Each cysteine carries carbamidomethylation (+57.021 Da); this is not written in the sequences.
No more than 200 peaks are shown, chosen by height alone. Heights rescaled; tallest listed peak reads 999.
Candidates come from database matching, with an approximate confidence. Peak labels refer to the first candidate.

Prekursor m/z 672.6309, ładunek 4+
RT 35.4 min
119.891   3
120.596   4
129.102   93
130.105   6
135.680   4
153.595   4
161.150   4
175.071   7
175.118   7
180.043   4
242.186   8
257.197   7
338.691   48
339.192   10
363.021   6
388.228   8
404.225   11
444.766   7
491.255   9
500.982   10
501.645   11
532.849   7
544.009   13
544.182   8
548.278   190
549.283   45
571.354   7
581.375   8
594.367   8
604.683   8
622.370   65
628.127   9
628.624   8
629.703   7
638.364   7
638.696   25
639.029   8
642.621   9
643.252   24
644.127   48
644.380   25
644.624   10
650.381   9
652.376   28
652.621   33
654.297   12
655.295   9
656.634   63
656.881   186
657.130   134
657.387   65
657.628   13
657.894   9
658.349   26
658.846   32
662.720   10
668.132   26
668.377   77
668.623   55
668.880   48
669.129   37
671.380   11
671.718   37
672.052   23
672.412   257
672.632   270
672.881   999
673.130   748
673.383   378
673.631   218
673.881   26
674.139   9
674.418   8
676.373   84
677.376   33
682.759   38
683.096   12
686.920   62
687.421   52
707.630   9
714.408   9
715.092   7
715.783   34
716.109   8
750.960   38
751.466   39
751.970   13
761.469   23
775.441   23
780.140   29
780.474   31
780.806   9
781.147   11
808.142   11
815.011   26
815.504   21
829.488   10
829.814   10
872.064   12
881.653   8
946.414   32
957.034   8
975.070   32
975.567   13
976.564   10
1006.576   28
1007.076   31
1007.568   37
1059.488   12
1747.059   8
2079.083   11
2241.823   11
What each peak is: a2 = 175.07 | y1 = 175.12 | internal-IK = 242.19 | internal-KK = 257.20 | y7(2+) = 338.69 | y7(2+) 13C = 339.19 | y8(2+) = 388.23 | y4 = 404.23 | y9(2+) = 444.77 | y5 = 491.26 | y15(3+) = 500.98 | b5 = 544.18 | y6 = 548.28 | y6 13C = 549.28 | y17(3+) = 581.38 | y12(2+) = 594.37 | b18(3+) = 638.36 | b6 = 643.25 | parent-CH4SO(4+) = 656.63 | parent-CH4SO(4+) 13C = 656.88 | parent-CH4SO(4+) 13C2 = 657.13 | parent-CH4SO(4+) 13C3 = 657.39 | b12(2+) = 658.35 | b12(2+) 13C = 658.85 | parent-H2O(4+) = 668.13 | parent-NH3(4+) = 668.38 | parent-NH3(4+) 13C = 668.62 | parent-NH3(4+) 13C2 = 668.88 | parent-NH3(4+) 13C3 = 669.13 | parent(4+) = 672.63 | y7 = 676.37 | y7 13C = 677.38 | y14(2+) = 686.92 | y14(2+) 13C = 687.42 | y15(2+) = 750.96 | y15(2+) 13C = 751.47 | y15(2+) 13C2 = 751.97 | y8 = 775.44 | y23(3+) = 780.14 | y23(3+) 13C = 780.47 | y23(3+) 13C2 = 780.81 | y23(3+) 13C3 = 781.15 | y16(2+) = 815.01 | b9 = 946.41 | b18(2+) = 957.03 | b19(2+) = 1006.58 | b19(2+) 13C = 1007.08 | b10 = 1059.49
Top candidate: DSM[Oxidation]GHVGFVIKKGKIVSLVKGSSAAR
Confidence in the match: secure, 99%
Mods: oxidation on M3
Molecular formula: C118H203N35O34S
Monoisotopic mass: 2686.4952 Da
Error: -0.3 ppm
Explained intensity: 36%
From protein: Syntenin-2 (SDCBP2, Q9H190)
Residues: 198-223
Protein's organism: Homo sapiens

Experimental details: The biological source of the sample is Homo sapiens. The sample was digested using trypsin. Fragmentation was done with HCD.